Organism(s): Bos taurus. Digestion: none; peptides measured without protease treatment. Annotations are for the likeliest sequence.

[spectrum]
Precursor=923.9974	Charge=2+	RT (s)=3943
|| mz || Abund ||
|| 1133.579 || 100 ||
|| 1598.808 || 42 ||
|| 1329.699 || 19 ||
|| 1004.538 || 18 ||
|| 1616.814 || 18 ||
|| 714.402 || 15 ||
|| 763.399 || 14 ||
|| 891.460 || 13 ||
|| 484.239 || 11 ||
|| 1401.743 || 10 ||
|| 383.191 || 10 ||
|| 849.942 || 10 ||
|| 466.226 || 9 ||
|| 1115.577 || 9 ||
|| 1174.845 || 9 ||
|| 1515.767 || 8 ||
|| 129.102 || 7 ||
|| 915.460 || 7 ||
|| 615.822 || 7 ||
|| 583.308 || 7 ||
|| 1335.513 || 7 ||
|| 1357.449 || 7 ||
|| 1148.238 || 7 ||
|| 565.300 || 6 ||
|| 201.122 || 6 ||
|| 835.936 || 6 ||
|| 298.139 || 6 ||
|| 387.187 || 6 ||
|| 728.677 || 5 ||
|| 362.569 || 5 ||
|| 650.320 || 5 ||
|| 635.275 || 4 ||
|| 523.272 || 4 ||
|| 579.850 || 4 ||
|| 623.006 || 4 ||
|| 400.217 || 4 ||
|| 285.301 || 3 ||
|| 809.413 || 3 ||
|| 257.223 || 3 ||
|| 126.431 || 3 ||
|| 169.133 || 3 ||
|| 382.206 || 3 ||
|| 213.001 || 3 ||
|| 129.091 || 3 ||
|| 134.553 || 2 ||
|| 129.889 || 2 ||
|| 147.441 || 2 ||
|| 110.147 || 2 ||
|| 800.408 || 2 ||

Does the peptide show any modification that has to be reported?
No, none to report.

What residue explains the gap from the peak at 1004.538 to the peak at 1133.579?
The difference is 129.041, which corresponds to glutamate (E), residue mass 129.043.

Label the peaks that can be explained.
ion	m/z
int TV	201.122
b4-H2O	382.206
b4-NH3	383.191
int VADT	387.187
b4	400.217
int SKSY	466.226
int PVADT	484.239
int PVADTV	583.308
b11++	615.822
b6	650.320
y7	714.402
b7	763.399
b8	891.460
b9	1004.538
b10-H2O	1115.577
b10	1133.579
b12	1329.699
b14	1515.767
b15-H2O	1598.808
b15	1616.814

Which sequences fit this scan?
SPSKSYIQLEPVADTVI
Posterior probability: 0.99

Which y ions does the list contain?
y7.

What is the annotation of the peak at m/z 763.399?
The annotation at m/z 763.399 is b7, which stands for the first 7 residues (SPSKSYI), charge 1+.

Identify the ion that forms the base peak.
The ion at m/z 1133.579 is b10, corresponding to the first 10 residues (SPSKSYIQLE), charge 1+.